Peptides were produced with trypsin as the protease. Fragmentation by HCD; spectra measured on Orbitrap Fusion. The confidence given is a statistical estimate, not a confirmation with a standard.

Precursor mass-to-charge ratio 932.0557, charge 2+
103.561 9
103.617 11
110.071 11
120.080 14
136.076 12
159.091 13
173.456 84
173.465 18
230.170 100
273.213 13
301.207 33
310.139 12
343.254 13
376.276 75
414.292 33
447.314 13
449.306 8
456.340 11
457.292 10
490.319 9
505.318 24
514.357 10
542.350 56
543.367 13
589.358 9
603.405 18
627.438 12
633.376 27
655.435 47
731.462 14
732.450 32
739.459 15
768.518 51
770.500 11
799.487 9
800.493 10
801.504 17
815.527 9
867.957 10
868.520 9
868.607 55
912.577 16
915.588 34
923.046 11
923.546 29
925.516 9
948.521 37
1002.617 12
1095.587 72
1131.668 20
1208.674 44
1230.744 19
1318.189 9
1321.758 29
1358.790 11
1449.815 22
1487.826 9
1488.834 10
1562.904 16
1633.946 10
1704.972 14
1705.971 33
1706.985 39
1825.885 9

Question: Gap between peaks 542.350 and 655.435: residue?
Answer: The spacing of 113.085 matches leucine or isoleucine (L/I), whose residue mass is 113.084.

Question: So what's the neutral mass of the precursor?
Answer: The value is 1862.097 Da, the product of (m/z − 1.00728) and 2.

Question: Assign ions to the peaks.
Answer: 376.276 -> y1, 505.318 -> y2, 633.376 -> y3, 732.450 -> y4, 948.521 -> y6, 1095.587 -> y7, 1208.674 -> y8, 1321.758 -> y9, 1449.815 -> y10, 1562.904 -> y11, 301.207 -> b1, 414.292 -> b2, 542.350 -> b3, 655.435 -> b4, 768.518 -> b5, 915.588 -> b6, 1002.617 -> b7, 1131.668 -> b8, 1358.790 -> b10, 1487.826 -> b11, 273.213 -> a1, 514.357 -> a3, 627.438 -> a4, 923.046 -> p-18^2, 923.546 -> p-17^2, 120.080 -> immonium F, 230.170 -> intact tag, 1488.834 -> b11+i

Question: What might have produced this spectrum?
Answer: [TMT6plex]-ALQLLFSEVQEK[TMT6plex] (99%)

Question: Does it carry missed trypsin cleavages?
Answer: Missed sites: 0.

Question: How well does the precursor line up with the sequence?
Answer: The theoretical m/z is 932.0532, which gives an error of +2.7 ppm.

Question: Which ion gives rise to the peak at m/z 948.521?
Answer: The peak at m/z 948.521 comes from y6, that is, the last 6 residues (SEVQEK), charge 1+.

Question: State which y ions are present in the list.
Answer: y1, y2, y3, y4, y6, y7, y8, y9, y10 and y11.